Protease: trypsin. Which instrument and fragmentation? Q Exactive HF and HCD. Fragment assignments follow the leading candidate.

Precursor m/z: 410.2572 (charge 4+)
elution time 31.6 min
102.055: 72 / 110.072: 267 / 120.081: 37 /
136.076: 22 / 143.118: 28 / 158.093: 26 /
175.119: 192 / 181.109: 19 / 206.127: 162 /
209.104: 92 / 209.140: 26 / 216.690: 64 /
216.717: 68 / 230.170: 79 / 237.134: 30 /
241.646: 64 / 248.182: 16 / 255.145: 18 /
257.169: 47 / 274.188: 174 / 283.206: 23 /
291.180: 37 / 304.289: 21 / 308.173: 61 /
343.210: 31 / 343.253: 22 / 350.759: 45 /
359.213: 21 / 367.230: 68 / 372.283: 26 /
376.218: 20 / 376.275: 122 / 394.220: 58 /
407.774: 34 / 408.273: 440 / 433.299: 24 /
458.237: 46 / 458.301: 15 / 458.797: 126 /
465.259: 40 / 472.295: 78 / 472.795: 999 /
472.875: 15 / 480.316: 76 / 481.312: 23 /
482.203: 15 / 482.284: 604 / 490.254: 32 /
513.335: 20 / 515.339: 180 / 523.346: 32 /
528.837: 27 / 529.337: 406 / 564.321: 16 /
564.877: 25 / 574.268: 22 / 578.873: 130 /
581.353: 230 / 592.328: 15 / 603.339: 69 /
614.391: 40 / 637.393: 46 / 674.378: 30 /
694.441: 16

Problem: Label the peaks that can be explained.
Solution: 472.795: b4²⁺, 482.284: y4, 408.273: b3²⁺, 529.337: b5²⁺, 110.072: Imm-H, 581.353: y5, 175.119: y1, 274.188: y2, 206.127: y3²⁺, 578.873: b6²⁺, 209.104: internal AH, 230.170: intact tag, 102.055: Imm-E, 241.646: y4²⁺, 308.173: internal VAH, 394.220: y3-NH3, 350.759: b2²⁺, 614.391: b7²⁺, 465.259: y4-NH3, 291.180: y5²⁺, 237.134: internal HV, 158.093: y1-NH3, 209.140: internal HV-CO, 343.253: b1, 181.109: internal AH-CO, 564.321: y5-NH3, 694.441: y6

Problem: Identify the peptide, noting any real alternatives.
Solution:
* [TMT6plex]-LK[TMT6plex]DEIVAHVR (very strong)

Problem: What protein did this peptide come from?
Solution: Complex I intermediate-associated protein 30, mitochondrial (Ndufaf1, A6HPG9), residues 98 to 107.

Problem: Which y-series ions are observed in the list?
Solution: y1, y2, y3, y4, y5 and y6.

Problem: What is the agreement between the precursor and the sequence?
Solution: That is an error of -2.0 ppm, since the calculated m/z is 410.2580.